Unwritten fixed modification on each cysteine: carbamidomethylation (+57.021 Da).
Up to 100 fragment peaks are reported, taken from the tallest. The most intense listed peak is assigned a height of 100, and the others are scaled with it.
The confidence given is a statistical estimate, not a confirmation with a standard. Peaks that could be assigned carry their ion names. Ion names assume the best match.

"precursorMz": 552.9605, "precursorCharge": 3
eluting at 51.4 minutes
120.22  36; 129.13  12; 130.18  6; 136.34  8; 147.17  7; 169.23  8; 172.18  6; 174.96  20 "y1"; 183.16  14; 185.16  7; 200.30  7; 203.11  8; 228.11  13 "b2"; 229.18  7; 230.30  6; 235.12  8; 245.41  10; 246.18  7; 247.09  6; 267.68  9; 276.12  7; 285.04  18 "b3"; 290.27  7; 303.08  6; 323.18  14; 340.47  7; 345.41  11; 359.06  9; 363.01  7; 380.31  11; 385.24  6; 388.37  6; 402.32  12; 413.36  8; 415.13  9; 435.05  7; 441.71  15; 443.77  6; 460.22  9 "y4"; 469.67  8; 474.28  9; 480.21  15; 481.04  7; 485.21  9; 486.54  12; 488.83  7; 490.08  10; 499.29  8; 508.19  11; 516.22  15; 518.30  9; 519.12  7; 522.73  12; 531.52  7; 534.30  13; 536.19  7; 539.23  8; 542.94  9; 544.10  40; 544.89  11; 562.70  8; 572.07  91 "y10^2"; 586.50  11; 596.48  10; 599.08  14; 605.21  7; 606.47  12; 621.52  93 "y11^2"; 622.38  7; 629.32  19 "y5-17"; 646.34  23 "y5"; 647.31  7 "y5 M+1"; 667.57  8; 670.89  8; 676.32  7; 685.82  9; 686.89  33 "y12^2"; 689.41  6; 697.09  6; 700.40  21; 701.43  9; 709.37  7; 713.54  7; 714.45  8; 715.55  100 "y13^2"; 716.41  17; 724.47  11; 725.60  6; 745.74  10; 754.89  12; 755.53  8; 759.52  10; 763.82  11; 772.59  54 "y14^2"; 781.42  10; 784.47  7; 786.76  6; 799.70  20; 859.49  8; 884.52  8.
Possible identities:
1. INGMVAGRPDWVVSR	confident
PTMs: none | Elemental formula: C72H117N23O20S | Intensity explained: 36% | Protein's organism: Methylorubrum extorquens | Neutral mass: 1655.860 Da | Order taken from the database: A6-D10, V12-S14

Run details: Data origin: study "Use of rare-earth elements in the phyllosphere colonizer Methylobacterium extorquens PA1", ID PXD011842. The analysed material came from Methylorubrum extorquens PA1. Experimental condition: strain: PA1; material: bacterial cells. Proteins were digested with trypsin. Acquired on Orbitrap Fusion with HCD. Fragment tolerance: 0.5 m/z.